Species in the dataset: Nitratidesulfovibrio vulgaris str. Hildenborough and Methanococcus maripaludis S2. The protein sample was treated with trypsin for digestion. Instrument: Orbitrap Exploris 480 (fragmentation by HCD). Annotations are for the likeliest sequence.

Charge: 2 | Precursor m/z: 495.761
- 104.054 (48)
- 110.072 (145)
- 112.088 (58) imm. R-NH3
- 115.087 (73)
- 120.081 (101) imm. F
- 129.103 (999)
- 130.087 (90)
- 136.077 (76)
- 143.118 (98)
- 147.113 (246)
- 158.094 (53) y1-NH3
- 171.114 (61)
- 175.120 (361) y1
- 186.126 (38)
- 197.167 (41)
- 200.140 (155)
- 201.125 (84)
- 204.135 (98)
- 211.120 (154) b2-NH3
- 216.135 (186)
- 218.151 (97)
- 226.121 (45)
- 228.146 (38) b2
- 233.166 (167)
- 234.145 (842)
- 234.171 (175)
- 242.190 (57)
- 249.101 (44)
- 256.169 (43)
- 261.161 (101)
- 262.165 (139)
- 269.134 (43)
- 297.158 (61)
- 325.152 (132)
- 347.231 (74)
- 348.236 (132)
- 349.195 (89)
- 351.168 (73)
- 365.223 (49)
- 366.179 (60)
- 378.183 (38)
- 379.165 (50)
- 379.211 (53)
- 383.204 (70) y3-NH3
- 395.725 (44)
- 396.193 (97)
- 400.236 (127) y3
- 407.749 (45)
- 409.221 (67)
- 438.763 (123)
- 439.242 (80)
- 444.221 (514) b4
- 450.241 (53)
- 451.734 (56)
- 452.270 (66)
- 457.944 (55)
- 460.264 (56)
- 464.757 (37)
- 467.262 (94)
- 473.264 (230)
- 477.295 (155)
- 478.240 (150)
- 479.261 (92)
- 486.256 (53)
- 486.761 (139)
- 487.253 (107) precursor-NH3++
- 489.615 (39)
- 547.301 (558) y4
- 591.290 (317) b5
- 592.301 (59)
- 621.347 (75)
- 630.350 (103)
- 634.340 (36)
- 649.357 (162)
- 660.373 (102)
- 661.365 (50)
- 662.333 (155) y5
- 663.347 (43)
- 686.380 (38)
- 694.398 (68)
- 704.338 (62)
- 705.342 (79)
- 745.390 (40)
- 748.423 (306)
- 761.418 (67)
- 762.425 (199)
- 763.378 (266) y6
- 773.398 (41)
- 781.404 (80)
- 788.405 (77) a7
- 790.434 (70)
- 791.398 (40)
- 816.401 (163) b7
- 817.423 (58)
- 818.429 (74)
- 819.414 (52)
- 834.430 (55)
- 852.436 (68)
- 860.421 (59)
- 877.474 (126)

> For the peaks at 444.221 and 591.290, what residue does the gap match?
The gap amounts to 147.069; the matching residue is phenylalanine (F) at residue mass 147.068.

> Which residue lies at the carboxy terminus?
That is arginine (R).

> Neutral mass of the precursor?
989.507 Da, where the mass equals 2 times (m/z − 1.00728).

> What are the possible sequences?
ARTDFPQR (high)